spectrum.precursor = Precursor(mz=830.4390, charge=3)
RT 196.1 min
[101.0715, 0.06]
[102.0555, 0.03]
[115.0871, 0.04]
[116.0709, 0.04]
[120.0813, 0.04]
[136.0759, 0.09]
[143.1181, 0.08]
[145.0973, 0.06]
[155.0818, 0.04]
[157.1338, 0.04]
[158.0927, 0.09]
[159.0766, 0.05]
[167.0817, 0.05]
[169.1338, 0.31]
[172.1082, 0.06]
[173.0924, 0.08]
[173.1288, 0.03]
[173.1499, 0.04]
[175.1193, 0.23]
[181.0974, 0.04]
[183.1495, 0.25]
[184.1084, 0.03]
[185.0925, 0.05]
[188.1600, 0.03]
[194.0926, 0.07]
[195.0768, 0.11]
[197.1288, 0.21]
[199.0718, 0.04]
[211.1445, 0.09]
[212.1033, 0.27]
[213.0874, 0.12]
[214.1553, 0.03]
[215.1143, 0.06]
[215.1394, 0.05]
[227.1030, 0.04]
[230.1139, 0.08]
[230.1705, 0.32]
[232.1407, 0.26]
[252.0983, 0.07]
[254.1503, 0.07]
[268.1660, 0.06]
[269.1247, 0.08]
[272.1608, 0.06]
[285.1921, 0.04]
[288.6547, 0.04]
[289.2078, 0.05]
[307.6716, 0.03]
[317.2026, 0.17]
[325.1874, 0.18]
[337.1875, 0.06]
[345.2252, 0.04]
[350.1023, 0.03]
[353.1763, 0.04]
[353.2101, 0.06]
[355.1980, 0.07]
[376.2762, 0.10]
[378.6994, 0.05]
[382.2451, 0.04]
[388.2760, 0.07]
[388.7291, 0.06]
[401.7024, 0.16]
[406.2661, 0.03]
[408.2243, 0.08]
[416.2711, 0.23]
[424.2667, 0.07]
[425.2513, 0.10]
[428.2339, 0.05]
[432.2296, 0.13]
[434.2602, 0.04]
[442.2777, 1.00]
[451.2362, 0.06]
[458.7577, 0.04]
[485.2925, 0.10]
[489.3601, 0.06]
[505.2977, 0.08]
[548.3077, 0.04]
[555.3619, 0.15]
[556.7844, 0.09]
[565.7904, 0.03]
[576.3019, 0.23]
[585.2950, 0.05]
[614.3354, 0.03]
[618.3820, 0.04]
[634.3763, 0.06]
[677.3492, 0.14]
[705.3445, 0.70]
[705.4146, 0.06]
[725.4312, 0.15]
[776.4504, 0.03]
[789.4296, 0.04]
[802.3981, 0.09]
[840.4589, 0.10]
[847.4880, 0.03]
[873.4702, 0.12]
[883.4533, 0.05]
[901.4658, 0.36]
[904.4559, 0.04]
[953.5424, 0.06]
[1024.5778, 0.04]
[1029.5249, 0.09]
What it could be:
1. [TMT6plex]-SVC[Carbamidomethyl]EPVQTGITAIDSM[Oxidation]IPIGR, probability 0.99
Formula: C103[13C]4H182N27[15N]O35S2; Mass error: +3.3 ppm; Backbone bonds with an ion: 14 of 20; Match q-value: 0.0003; Source protein: ATP synthase subunit alpha, chloroplastic (atpA, Q4G397); Protein positions: 142-162; Measured neutral mass: 2488.295 Da; Residues whose order the peaks leave open: T8-I13, S15-M16
Annotation:
- y1, 175.1193
- y2, 232.1407
- y3, 345.2252
- y4, 442.2777
- y5, 555.3619
- y7, 789.4296
- y8, 904.4559
- b1, 317.2026
- b2, 416.2711
- b3, 576.3019
- b4, 705.3445
- b5, 802.3981
- b6, 901.4658
- b7, 1029.5249
- y1-17, 158.0927
- y2-17, 215.1143
- y4-18, 424.2667
- y4-17, 425.2513
- y7-64, 725.4312
- y8-64, 840.4589
- y9-64, 953.5424
- y10-64, 1024.5778
- b6-18, 883.4533
- a1, 289.2078
- a2, 388.2760
- a3, 548.3077
- a4, 677.3492
- a6, 873.4702
- internal TA-28, 145.0973
- internal TA-18, 155.0818
- internal TG, 159.0766
- internal PV-28, 169.1338
- internal TA, 173.0924
- internal IP-28, 183.1495
- internal PV, 197.1288
- internal IP, 211.1445
- internal QT-18, 212.1033
- internal IT, 215.1394
- internal EP, 227.1030
- internal QT, 230.1139
- internal TGI-18, 254.1503
- internal PIG, 268.1660
- internal TGI, 272.1608
- internal PVQ, 325.1874
- internal DSM[Oxidation], 350.1023
- immonium Q, 101.0715
- immonium E, 102.0555
- whole tag, 230.1705

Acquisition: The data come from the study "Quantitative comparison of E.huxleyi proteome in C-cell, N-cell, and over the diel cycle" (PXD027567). Origin (species): Emiliania huxleyi. For digestion, trypsin was used. Which instrument and fragmentation? Q Exactive HF and HCD.